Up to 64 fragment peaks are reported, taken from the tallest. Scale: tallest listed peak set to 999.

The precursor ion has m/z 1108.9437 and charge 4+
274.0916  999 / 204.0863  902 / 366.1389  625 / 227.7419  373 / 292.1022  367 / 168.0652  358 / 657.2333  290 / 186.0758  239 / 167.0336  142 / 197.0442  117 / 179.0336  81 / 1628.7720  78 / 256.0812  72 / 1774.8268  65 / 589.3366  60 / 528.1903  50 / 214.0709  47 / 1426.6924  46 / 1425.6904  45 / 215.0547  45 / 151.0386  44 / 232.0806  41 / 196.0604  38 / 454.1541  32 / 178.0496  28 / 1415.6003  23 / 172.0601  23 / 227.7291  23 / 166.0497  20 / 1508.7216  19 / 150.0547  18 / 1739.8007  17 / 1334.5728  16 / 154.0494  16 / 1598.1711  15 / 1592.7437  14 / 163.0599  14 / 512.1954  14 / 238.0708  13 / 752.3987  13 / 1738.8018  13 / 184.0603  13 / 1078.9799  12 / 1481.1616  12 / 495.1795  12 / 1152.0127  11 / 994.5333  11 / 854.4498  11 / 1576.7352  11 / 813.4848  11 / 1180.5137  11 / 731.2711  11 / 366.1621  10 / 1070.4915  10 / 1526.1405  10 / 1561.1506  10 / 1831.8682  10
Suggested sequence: no reliable match
Observed mass: 4431.746 Da

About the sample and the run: Protease used: trypsin. Fragmentation was done with HCD.